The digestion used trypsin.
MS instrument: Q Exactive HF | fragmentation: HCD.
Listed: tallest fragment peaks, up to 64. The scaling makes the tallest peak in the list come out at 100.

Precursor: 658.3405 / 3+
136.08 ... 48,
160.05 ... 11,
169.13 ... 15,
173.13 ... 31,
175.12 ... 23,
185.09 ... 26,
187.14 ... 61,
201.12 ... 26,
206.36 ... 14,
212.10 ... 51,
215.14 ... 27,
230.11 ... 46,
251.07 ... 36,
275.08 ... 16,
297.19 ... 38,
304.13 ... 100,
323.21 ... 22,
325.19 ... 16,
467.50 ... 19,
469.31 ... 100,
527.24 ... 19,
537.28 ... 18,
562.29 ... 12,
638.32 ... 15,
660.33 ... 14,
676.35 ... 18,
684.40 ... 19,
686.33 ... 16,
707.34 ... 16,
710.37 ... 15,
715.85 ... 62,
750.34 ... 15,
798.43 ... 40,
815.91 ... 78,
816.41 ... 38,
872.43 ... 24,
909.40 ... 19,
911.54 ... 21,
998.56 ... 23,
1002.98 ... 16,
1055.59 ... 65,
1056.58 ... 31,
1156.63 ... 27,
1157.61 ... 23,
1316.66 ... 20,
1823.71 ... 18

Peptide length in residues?
19 residues in total.

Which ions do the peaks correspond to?
y4 469.31; y6 +TN 684.40; y7 +N 798.43; y8 +L 911.54; y9 +S 998.56; y10 +G 1055.59; y11 +T 1156.63; y12 +C[Carbamidomethyl] 1316.66; y13^2 +N 715.85; y15^2 +TV 815.91; b3 +GAT 230.11; y13-NH3^2 707.34; b3-H2O 212.10; b4-H2O 325.19; int TV-CO 173.13; int TI-CO 187.14; int TV 201.12; int TI 215.14; int NC[Carbamidomethyl] 275.08; int PPK 323.21

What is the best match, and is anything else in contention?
{"GATITVNC[Carbamidomethyl]TGSLNTNPPKK": "confident"}

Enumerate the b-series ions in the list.
b3.

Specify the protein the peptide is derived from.
peptidylprolyl isomerase (pdam_00008934, A0A3M6T7C9, Pocillopora damicornis), residues 162 to 180 (shared; other genes: 1).

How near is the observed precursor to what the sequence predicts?
The error is -2.6 ppm relative to the theoretical m/z of 658.3422.